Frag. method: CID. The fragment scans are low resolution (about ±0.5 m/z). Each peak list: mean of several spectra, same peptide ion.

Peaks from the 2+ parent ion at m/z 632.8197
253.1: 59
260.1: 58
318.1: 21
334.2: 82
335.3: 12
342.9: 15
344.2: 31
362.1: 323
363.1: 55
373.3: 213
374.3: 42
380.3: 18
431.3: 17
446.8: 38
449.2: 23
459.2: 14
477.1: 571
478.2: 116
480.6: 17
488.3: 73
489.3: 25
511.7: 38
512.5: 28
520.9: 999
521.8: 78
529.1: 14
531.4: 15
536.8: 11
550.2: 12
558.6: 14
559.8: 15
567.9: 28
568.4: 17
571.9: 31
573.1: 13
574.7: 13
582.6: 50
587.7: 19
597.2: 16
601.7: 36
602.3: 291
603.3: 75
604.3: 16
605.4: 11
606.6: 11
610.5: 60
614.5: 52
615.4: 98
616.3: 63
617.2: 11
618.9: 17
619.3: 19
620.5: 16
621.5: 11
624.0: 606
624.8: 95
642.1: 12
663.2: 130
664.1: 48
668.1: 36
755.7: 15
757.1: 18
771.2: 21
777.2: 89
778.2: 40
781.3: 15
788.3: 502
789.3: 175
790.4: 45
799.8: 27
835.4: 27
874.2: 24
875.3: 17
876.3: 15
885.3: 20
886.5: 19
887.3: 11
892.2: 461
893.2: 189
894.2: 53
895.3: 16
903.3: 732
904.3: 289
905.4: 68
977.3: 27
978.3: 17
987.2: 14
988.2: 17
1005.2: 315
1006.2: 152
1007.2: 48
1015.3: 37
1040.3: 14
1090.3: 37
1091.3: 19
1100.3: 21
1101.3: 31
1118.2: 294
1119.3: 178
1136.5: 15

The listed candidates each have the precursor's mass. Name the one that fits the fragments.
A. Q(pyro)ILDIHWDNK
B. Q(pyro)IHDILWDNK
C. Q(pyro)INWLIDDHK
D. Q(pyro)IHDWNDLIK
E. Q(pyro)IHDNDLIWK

D; Q(pyro)IHDWNDLIK.

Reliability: very high, 99%
Peak assignments:
y2	260.1
a3	334.2
b3-H2O	344.2
b3	362.1
b3 isotope	363.1
y3	373.3
y3 isotope	374.3
a4	449.2
b4	477.1
b4 isotope	478.2
y4	488.3
y4 isotope	489.3
y8(2+)	520.9
y5	602.3
y5 isotope	603.3
p-H2O(2+)	624.0
b5	663.2
b5 isotope	664.1
y6-NH3	771.2
b6	777.2
b6 isotope	778.2
y6	788.3
y6 isotope	789.3
b7-H2O	874.2
b7	892.2
b7 isotope	893.2
y7	903.3
y7 isotope	904.3
a8	977.3
b8	1005.2
b8 isotope	1006.2
b9-NH3	1101.3